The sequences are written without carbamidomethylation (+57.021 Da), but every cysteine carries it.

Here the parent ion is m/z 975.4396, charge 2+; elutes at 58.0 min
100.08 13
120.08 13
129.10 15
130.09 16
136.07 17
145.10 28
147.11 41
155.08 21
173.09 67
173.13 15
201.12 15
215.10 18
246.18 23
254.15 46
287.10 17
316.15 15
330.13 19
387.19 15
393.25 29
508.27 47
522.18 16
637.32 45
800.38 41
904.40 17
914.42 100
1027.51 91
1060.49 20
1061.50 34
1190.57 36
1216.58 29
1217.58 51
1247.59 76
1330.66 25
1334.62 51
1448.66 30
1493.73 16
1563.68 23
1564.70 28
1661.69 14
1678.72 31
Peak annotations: 147.11 -> y1 +K; 246.18 -> y2 +V; 393.25 -> y3 +F; 508.27 -> y4 +D; 637.32 -> y5 +E; 800.38 -> y6 +Y; 914.42 -> y7 +N; 1027.51 -> y8 +I; 1190.57 -> y9 +Y; 1247.59 -> y10 +G; 1334.62 -> y11 +S; 1448.66 -> y12 +N; 1563.68 -> y13 +D; 1678.72 -> y14 +D; 173.09 -> b2 +AT; 387.19 -> b4 +VD; 129.10 -> y1-18; 130.09 -> y1-17; 1661.69 -> y14-17; 155.08 -> b2-18; 254.15 -> b3-18; 145.10 -> a2; 173.13 -> internal TV-28; 201.12 -> internal TV; 215.10 -> internal VD; 316.15 -> internal TVD; 330.13 -> internal VDD; 522.18 -> internal NYED; 120.08 -> immonium F; 136.07 -> immonium Y; 1564.70 -> y13+i
First choice: ATVDDNSGYINYEDFVK
Match confidence: 99%
Mods: none | Calculated mass: 1948.8691 Da | Intensity explained: 82% | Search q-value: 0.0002 | Precursor neutral mass: 1948.865 Da | Peptide ends: one end was not made by the enzyme | Residues the ladder does not order: A1-T2

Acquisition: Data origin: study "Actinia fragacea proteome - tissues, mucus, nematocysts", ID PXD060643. Sampled organism(s): Actinia fragacea. Conditions of this sample: extract: SDT buffer protein extract, trypsin digest. The proteins underwent trypsin digestion. Source instrument: Q Exactive HF.